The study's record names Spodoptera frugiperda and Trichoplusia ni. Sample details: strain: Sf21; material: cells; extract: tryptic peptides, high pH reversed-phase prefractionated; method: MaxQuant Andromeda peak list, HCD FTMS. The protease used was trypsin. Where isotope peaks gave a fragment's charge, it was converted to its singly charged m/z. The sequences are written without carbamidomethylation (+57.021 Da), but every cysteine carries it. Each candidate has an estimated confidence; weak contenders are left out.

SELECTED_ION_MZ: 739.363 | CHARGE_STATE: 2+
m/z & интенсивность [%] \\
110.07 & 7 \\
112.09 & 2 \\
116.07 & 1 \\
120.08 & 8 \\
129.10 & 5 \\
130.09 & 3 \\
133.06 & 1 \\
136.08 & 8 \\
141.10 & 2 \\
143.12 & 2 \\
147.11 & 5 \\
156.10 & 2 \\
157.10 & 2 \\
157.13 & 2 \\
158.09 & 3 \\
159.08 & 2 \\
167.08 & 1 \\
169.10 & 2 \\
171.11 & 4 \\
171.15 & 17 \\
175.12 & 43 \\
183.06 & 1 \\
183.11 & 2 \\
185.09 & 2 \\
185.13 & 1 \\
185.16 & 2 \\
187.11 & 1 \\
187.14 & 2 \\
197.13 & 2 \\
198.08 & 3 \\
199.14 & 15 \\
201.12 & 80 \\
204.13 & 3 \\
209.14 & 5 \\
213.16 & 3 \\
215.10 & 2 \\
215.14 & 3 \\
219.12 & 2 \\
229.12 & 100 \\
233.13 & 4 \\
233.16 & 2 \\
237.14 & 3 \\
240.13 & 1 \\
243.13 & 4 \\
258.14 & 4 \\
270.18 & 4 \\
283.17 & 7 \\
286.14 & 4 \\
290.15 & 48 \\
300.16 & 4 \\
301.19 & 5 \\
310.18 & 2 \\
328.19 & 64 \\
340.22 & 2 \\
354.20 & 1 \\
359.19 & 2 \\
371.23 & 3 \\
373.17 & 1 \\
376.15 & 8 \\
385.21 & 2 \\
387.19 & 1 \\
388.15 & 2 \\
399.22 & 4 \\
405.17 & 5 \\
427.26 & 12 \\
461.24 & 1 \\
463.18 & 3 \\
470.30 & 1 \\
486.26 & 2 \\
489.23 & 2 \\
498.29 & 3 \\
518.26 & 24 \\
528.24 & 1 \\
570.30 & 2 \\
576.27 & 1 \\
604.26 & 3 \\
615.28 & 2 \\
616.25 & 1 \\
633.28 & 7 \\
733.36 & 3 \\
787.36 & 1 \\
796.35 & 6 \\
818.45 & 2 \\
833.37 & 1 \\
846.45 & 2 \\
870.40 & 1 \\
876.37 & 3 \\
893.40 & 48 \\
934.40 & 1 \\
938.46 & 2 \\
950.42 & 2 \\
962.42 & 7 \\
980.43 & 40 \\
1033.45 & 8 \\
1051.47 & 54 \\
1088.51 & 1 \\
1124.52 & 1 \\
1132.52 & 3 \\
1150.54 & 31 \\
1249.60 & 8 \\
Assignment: DIVVASPYDIDDR - high, 99%
Formula: C64H100N16O24 | Monoisotopic mass: 1476.7096 Da | Intensity explained: 83% | Cleavages seen: 11 of 12 | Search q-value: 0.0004 | Observed mass: 1476.711 Da | Residues the ladder does not order: D1-I2
Annotation: 112.09 immonium R-NH3; 136.08 immonium Y; 143.12 internal VA-CO; 157.10 internal SP-CO; 158.09 y(1)-NH3+; 159.08 internal AS; 167.08 internal SP-H2O; 171.11 internal VA; 171.15 internal VV-CO; 175.12 y(1)+; 185.09 internal SP; 185.16 internal IV-CO; 199.14 internal VV; 201.12 a(2)+; 213.16 internal IV; 229.12 b(2)+; 240.13 internal VAS-H2O; 258.14 internal VAS; 270.18 internal VVA; 290.15 y(2)+; 310.18 b(3)-H2O+; 328.19 b(3)+; 376.15 internal PYD; 388.15 y(3)-NH3+; 405.17 y(3)+; 427.26 b(4)+; 463.18 internal SPYD; 470.30 a(5)+; 489.23 internal PYDI; 498.29 b(5)+; 518.26 y(4)+; 604.26 internal PYDID; 615.28 y(5)-H2O+; 616.25 y(5)-NH3+; 633.28 y(5)+; 796.35 y(6)+; 876.37 y(7)-NH3+; 893.40 y(7)+; 962.42 y(8)-H2O+; 980.43 y(8)+; 1033.45 y(9)-H2O+; 1051.47 y(9)+; 1132.52 y(10)-H2O+; 1150.54 y(10)+; 1249.60 y(11)+